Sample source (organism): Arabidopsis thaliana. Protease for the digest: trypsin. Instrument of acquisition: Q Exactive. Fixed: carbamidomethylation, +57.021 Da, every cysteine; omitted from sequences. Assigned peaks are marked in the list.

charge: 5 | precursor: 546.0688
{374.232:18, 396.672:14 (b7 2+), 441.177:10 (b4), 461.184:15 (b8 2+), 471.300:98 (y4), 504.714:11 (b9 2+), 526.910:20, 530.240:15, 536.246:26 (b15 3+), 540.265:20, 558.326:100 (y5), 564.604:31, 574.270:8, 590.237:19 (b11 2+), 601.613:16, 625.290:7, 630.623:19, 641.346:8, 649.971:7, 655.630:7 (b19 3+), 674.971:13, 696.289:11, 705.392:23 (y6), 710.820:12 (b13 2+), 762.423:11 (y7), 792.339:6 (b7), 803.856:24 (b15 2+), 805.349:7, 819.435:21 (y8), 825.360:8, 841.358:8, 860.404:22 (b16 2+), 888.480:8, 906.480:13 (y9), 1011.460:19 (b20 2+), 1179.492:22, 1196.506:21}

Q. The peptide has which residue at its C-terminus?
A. That is lysine (K).

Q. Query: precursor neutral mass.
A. It is 2725.308 Da, since (m/z − 1.00728) × 5 gives that value.

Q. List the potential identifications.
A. SHSEVHDESGNKIGEITSGGFSPNLK
Posterior probability: 99%
Next best: none found

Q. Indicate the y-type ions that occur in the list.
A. y4, y5, y6, y7, y8 and y9.